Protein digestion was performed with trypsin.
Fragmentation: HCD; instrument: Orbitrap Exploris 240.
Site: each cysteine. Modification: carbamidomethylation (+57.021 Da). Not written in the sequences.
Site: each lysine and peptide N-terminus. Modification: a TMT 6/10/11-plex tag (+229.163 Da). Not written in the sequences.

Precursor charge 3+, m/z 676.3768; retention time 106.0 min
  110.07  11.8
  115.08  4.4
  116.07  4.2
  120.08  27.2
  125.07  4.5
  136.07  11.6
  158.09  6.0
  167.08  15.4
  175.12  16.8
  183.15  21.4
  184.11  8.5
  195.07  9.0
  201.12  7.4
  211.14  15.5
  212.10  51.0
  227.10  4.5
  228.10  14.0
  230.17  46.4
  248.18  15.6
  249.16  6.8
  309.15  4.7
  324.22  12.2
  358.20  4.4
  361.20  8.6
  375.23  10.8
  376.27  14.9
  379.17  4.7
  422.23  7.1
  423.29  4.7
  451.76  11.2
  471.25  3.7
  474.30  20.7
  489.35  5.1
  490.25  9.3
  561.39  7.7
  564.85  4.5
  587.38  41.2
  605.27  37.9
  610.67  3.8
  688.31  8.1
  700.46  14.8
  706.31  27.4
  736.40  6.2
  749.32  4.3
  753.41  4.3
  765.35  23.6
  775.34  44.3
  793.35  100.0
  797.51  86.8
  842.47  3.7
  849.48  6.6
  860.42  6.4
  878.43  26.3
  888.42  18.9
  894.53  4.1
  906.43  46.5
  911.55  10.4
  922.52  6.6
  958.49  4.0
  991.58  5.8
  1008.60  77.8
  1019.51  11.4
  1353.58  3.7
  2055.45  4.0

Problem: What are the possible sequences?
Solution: MEDTSLLPNPIIVSIR
P(correct): 0.99
Not ruled out: nothing close

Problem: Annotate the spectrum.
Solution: 175.12 y1 +R, 375.23 y3 +SI, 474.30 y4 +V, 587.38 y5 +I, 700.46 y6 +I, 797.51 y7 +P, 911.55 y8 +N, 1008.60 y9 +P, 361.20 b1 +M, 490.25 b2 +E, 605.27 b3 +D, 706.31 b4 +T, 793.35 b5 +S, 906.43 b6 +L, 1019.51 b7 +L, 158.09 y1-NH3, 358.20 y3-NH3, 894.53 y8-NH3, 991.58 y9-NH3, 688.31 b4-H2O, 775.34 b5-H2O, 888.42 b6-H2O, 765.35 a5, 878.43 a6, 183.15 internal LP-CO, 184.11 internal PN-CO, 201.12 internal SL, 211.14 internal LP, 212.10 internal PN, 309.15 internal PNP, 324.22 internal LLP, 422.23 internal LPNP, 423.29 internal PIIV, 230.17 tag ion

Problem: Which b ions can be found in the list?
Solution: b1, b2, b3, b4, b5, b6 and b7.